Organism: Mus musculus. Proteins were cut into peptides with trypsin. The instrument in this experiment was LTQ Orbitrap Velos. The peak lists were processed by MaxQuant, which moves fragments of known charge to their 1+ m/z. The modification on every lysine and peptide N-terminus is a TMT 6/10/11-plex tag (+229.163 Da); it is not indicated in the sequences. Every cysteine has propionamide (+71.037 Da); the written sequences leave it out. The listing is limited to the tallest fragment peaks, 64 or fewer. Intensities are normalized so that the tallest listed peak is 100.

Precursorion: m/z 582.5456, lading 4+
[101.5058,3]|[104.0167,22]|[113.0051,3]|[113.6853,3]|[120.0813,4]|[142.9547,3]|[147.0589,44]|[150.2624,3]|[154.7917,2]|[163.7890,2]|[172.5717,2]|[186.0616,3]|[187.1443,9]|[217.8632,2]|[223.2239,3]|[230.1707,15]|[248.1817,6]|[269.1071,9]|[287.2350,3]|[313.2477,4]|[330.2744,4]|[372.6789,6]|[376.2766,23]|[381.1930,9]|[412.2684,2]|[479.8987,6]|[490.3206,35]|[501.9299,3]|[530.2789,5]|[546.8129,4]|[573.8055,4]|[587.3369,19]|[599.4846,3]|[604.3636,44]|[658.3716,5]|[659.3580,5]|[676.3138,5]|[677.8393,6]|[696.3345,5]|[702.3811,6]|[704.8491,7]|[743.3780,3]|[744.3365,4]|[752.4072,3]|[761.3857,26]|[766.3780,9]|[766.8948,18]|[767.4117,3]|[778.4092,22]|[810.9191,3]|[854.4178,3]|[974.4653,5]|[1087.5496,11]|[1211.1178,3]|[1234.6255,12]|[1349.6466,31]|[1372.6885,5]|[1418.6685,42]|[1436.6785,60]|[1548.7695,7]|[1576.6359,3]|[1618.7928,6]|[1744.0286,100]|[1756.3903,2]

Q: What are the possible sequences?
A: MHESLM[Oxidation]LFDSICNNK
Match confidence: 95%

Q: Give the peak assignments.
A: 1436.6785 [b10+]; 604.3636 [y3+]; 1418.6685 [b10-H2O+]; 490.3206 [y2+]; 1349.6466 [b9+]; 761.3857 [y4-NH3+]; 376.2766 [y1+]; 778.4092 [y4+]; 587.3369 [y3-NH3+]; 230.1707 [tag ion]; 1234.6255 [b8+]; 1087.5496 [b7+]; 381.1930 [y4-NH3++]; 766.3780 [b11-H2O++]; 974.4653 [b6+]; 696.3345 [b4-H2O+]; 1372.6885 [b10-CH4SO+]; 120.0813 [immonium F]

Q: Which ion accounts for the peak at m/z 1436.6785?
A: Peak at m/z 1436.6785, assigned b10+: the first 10 residues (MHESLMLFDS), charge 1+.

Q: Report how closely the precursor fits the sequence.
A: Computed m/z 582.5454, giving +0.3 ppm error.

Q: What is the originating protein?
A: Guanine nucleotide-binding protein G(o) subunit alpha (Gnao1, P18872), residues 244 to 258.

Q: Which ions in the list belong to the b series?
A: b6, b7, b8, b9 and b10.